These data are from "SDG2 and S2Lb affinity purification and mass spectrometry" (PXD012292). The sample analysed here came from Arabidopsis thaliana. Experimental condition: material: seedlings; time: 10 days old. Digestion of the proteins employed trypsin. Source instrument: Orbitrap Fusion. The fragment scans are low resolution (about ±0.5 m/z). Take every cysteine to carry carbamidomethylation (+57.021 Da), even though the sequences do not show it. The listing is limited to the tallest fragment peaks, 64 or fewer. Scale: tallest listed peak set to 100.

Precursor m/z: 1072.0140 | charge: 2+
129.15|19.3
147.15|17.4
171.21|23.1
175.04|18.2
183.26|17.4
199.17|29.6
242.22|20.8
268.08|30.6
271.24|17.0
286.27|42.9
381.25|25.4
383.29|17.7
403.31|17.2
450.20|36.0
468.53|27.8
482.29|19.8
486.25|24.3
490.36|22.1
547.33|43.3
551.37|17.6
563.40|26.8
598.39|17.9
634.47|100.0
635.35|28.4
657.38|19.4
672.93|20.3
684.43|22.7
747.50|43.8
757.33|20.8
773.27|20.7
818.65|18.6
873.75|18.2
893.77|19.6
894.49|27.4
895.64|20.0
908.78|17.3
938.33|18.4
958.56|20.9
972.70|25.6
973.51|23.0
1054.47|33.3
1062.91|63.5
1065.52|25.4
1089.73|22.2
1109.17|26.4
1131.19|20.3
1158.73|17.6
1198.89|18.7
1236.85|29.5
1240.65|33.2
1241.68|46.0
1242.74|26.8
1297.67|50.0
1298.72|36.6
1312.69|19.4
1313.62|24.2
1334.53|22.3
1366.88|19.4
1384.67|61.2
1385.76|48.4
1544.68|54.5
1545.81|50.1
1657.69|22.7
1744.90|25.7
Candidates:
1. VVSLSLCSGGECFISGSLDR: 99%
Modified residues: only the fixed ones; Calculated mass: 2142.0085 Da; Cleavages seen: 16 of 19; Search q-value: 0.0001; Residues whose order the peaks leave open: G10-E11, L18-D19
Fragment annotation: 171.21 -> a2+, 175.04 -> y1+, 199.17 -> b2+, 286.27 -> b3+, 381.25 -> b4-H2O+, 403.31 -> y3+, 486.25 -> b5+, 490.36 -> y4+, 547.33 -> y5+, 634.47 -> y6+, 635.35 -> y6+ isotope, 747.50 -> y7+, 894.49 -> y8+, 895.64 -> y8+ isotope, 1054.47 -> y9+, 1062.91 -> p-H2O++, 1089.73 -> b11+, 1240.65 -> y11+, 1297.67 -> y12+, 1298.72 -> y12+ isotope, 1384.67 -> y13+, 1385.76 -> y13+ isotope, 1544.68 -> y14+, 1545.81 -> y14+ isotope, 1657.69 -> y15+, 1744.90 -> y16+